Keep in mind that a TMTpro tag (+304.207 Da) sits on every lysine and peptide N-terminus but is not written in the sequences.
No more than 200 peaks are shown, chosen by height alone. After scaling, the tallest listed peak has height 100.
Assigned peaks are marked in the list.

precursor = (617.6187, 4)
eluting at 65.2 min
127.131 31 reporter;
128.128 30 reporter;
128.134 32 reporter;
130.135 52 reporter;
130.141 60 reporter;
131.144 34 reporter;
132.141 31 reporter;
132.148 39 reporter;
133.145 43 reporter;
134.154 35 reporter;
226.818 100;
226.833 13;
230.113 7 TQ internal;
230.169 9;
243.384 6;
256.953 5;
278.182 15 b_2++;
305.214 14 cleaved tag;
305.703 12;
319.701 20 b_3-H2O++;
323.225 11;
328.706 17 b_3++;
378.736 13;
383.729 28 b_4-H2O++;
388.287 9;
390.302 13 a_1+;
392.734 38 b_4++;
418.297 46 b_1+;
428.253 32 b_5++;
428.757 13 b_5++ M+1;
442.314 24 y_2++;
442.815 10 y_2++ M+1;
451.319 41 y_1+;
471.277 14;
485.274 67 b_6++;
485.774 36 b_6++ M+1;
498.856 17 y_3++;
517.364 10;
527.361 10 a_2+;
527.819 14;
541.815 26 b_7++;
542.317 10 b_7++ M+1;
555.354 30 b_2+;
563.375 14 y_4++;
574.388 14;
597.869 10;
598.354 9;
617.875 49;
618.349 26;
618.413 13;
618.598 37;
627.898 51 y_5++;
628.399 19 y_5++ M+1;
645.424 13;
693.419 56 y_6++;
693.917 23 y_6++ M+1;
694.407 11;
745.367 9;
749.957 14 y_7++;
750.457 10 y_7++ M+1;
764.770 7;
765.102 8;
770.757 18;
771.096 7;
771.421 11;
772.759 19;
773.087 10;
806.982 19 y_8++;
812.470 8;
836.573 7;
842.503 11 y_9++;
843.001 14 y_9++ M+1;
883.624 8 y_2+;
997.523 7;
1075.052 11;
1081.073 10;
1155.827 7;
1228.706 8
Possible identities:
  LHTQANLMEEIKK, probability 99%
Mods: only the fixed ones | Calculated monoisotopic mass: 2466.4450 Da | Precursor mass error: +0.3 ppm | Cleavages seen: 12 of 12 | From protein: Signal recognition particle receptor FtsY (ftsY, Q6MNR5) | Organism: Bdellovibrio bacteriovorus

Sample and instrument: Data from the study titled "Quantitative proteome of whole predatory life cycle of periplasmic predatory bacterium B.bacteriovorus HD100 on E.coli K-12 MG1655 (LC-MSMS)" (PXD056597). Source organism: Bdellovibrio bacteriovorus HD100. Digestion of the proteins employed trypsin. Source instrument: Orbitrap Fusion Lumos.